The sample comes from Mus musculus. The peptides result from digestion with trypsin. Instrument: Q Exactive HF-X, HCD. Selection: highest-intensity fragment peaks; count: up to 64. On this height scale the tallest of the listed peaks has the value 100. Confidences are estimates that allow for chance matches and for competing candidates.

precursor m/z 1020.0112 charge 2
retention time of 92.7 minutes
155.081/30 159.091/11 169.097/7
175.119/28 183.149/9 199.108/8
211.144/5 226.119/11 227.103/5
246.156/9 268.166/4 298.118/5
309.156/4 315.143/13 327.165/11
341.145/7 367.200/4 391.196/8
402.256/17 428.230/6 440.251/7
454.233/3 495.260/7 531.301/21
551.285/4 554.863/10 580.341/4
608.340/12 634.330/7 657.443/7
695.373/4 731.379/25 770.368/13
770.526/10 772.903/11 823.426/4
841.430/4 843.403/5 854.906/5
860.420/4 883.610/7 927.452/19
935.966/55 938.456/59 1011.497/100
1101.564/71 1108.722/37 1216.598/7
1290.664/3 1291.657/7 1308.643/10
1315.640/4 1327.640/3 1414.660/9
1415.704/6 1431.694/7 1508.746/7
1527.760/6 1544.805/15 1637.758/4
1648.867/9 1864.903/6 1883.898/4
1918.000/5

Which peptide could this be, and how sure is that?
PAPTQLSQDQLEAEERAR
Conf.: 99%
Alternatives: none

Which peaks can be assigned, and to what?
175.119 -> y1, 246.156 -> y2, 402.256 -> y3, 531.301 -> y4, 731.379 -> y6, 860.420 -> y7, 1101.564 -> y9, 551.285 -> y9(2+), 1216.598 -> y10, 1431.694 -> y12, 935.966 -> y16(2+), 169.097 -> b2, 367.200 -> b4, 495.260 -> b5, 608.340 -> b6, 695.373 -> b7, 823.426 -> b8, 938.456 -> b9, 1308.643 -> b12, 1637.758 -> b15, 1864.903 -> b17, 843.403 -> y7-NH3, 1414.660 -> y12-NH3, 927.452 -> y16-NH3(2+), 580.341 -> a6, 1011.497 -> p-NH3(2+), 199.108 -> internal PT, 309.156 -> internal PTQ-H2O, 327.165 -> internal PTQ, 440.251 -> internal PTQL